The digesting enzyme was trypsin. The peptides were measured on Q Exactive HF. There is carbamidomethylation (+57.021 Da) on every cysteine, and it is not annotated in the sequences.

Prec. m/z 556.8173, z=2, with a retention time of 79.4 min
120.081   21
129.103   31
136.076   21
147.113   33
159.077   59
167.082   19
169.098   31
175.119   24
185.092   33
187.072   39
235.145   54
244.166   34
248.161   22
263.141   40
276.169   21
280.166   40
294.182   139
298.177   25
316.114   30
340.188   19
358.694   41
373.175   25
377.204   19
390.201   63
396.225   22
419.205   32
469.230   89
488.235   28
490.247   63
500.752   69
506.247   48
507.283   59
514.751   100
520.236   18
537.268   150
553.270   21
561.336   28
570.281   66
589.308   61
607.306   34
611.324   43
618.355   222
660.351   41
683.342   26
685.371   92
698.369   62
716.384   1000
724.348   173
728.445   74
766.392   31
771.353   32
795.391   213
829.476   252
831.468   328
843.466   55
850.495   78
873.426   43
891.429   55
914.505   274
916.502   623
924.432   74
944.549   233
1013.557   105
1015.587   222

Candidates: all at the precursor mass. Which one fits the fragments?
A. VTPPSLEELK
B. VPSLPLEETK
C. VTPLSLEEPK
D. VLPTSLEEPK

B fits best. Compare the matched b and y ions: 4 for A, 10 for B, 5 for C and 4 for D.

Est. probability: 99%
Peak assignments: 129.103 y1-H2O, 147.113 y1, 248.161 y2, 280.166 int. PSL-H2O, 298.177 int. PSL, 340.188 int. PLE, 358.694 y6^2, 377.204 y3, 469.230 int. PLEE, 488.235 y4-H2O, 506.247 y4, 507.283 y9^2, 570.281 int. PLEET, 698.369 y6-H2O, 716.384 y6, 829.476 y7, 916.502 y8, 1013.557 y9